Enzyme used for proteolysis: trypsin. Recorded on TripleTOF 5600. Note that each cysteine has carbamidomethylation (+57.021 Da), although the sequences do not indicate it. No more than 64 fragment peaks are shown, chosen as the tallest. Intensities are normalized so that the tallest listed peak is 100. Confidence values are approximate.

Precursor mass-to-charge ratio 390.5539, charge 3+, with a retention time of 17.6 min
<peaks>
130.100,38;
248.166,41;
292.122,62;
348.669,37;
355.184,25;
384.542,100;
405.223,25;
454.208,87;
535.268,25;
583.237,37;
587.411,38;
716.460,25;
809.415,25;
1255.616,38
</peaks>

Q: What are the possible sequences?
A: RCHELIITK
Confidence: 0.99

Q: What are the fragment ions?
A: 292.122 b(4)++; 348.669 b(5)++; 583.237 b(4); 587.411 y(5); 716.460 y(6); 809.415 b(6)

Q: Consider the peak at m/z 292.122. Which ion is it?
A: m/z 292.122 represents b(4)++, namely the first 4 residues (RCHE), charge 2+.

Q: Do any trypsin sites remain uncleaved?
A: 1 found, after R1.